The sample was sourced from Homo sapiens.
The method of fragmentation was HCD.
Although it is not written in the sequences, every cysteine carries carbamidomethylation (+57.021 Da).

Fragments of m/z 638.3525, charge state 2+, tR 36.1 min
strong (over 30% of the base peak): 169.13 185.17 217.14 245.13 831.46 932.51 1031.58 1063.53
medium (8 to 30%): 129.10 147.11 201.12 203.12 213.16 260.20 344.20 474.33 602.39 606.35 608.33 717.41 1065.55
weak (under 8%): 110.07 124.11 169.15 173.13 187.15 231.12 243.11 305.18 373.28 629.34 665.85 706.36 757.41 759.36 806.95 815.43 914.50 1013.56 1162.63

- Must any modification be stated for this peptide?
  No, there is none to report.

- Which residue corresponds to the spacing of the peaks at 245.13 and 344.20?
  The gap amounts to 99.07; the matching residue is valine (V) at residue mass 99.07.

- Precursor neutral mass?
  1274.690 Da [(m/z − 1.00728) × 2].

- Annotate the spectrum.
  y1 = 147.11 | y2 = 260.20 | y3 = 373.28 | y4 = 474.33 | y6 = 602.39 | y7 = 717.41 | y8 = 831.46 | y9 = 932.51 | y10 = 1031.58 | y11 = 1162.63 | b2 = 245.13 | b3 = 344.20 | y1-H2O = 129.10 | y9-H2O = 914.50 | y10-H2O = 1013.56 | a2 = 217.14 | VT-CO internal = 173.13 | VT internal = 201.12 | MV-CO internal = 203.12 | MV internal = 231.12

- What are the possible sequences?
  LMVTNDGATILK [99%]

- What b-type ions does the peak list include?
  b2 and b3.

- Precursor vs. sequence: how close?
  Calc. m/z 638.3525, error 0.0 ppm.

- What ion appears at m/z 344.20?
  m/z 344.20 = b3; the first 3 residues (LMV), charge 1+.